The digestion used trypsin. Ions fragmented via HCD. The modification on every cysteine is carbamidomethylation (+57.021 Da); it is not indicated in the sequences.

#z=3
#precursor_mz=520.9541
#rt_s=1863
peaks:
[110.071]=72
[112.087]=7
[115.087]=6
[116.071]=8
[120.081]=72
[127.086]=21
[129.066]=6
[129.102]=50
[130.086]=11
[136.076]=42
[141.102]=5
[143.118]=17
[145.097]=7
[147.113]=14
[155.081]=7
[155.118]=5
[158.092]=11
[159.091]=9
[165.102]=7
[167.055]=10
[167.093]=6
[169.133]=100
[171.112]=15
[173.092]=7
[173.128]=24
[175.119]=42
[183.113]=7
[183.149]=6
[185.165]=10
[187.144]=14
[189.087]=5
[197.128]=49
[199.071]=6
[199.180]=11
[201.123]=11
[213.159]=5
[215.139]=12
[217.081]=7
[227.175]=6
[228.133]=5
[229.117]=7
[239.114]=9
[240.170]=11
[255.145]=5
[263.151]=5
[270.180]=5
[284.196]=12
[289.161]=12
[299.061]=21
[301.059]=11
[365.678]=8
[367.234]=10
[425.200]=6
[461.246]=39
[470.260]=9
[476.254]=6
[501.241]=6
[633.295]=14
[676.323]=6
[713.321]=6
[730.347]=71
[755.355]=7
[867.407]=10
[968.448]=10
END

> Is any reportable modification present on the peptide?
Modifications to report: none.

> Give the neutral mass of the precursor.
1559.840 Da, where the mass equals 3 times (m/z − 1.00728).

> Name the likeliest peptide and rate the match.
#1 PVIGILTHPGDGATGR | 0.99

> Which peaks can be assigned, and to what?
{"110.071": "immonium H", "112.087": "immonium R-NH3", "127.086": "internal-PG-CO", "129.066": "internal-GA", "143.118": "internal-IG-CO", "145.097": "internal-AT-CO", "155.081": "internal-PG", "158.092": "y1-NH3", "169.133": "a2", "171.112": "internal-IG", "173.092": "internal-AT", "175.119": "y1", "185.165": "internal-VI-CO", "187.144": "internal-LT-CO", "197.128": "b2", "199.180": "internal-IL-CO", "213.159": "internal-VI", "215.139": "internal-LT", "227.175": "internal-IL", "239.114": "internal-TH", "270.180": "internal-VIG", "284.196": "internal-IGI", "365.678": "y8^2+", "367.234": "b4", "425.200": "y9-H2O^2+", "461.246": "y5", "633.295": "y7", "713.321": "y8-NH3", "730.347": "y8", "867.407": "y9", "968.448": "y10"}

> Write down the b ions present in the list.
b2 and b4.

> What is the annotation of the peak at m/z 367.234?
Ion: b4. m/z: 367.234. Corresponds to the first 4 residues (PVIG), charge 1+.

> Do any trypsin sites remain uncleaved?
Zero.

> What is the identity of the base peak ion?
That peak, m/z 169.133, is a2: the first 2 residues (PV), charge 1+, minus CO.